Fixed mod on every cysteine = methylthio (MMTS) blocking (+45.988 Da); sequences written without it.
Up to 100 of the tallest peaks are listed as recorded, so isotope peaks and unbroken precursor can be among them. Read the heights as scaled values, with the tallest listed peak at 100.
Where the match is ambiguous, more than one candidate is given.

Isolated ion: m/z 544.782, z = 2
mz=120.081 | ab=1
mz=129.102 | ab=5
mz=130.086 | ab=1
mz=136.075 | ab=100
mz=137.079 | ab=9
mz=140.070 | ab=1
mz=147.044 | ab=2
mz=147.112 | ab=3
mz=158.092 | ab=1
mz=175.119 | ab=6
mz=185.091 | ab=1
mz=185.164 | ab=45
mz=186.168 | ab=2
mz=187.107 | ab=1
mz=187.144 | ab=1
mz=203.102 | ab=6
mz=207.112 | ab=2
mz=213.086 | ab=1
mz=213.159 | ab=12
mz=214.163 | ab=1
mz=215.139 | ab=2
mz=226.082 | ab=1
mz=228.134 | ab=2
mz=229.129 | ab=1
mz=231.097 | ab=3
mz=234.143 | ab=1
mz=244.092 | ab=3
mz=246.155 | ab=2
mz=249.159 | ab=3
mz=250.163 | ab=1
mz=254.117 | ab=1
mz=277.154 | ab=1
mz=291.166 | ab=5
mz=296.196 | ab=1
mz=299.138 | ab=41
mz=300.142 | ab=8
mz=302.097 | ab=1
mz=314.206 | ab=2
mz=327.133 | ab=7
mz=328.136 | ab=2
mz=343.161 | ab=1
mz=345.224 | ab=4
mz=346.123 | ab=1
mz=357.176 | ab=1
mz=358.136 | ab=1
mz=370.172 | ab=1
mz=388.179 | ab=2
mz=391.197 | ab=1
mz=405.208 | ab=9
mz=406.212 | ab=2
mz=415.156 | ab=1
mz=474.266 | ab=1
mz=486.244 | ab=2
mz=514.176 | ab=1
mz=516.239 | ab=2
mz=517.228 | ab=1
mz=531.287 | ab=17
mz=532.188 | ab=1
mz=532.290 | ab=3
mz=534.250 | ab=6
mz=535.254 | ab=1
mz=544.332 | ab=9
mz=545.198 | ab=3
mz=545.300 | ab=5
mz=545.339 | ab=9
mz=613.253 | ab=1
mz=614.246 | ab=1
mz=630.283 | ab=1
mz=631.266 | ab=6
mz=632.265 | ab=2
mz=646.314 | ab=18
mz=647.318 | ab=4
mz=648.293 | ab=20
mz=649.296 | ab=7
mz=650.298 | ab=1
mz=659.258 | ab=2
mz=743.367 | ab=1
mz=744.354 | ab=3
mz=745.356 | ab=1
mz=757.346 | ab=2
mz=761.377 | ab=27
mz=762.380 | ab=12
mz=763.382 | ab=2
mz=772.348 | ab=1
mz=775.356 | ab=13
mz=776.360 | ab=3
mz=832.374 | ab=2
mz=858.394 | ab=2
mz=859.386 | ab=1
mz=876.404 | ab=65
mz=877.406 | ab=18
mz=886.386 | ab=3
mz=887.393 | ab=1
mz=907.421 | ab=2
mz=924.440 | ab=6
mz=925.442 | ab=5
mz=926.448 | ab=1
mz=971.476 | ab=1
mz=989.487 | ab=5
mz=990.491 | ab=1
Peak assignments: 175.119 is y(1), 246.155 is y(2), 345.224 is y(3), 474.266 is y(4), 531.287 is y(5), 646.314 is y(6), 775.356 is y(7), 388.179 is y(7)^2, 876.404 is y(8), 989.487 is y(9), 213.159 is b(2), 314.206 is b(3), 158.092 is y(1)-NH3, 229.129 is y(2)-NH3, 757.346 is y(7)-H2O, 858.394 is y(8)-H2O, 971.476 is y(9)-H2O, 486.244 is y(9)-H2O^2, 296.196 is b(3)-H2O, 185.164 is a(2), 187.144 is int. IT-CO, 203.102 is int. TE-CO, 213.086 is int. TE-H2O, 215.139 is int. IT, 231.097 is int. TE, 302.097 is int. EDG, 346.123 is int. TED, 357.176 is int. GEVA, 186.168 is a(2) M+1, 214.163 is b(2) M+1, 532.290 is y(5) M+1, 647.318 is y(6) M+1, 776.360 is y(7) M+1, 877.406 is y(8) M+1, 990.491 is y(9) M+1
Leading candidate: VITEDGEVAR (0.99)
Cleavages seen: 9 of 9; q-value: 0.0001; Precursor neutral mass: 1087.549 Da

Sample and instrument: organism=Marchantia polymorpha. Digestion: trypsin. Recorded with HCD fragmentation (instrument: Orbitrap Exploris 480).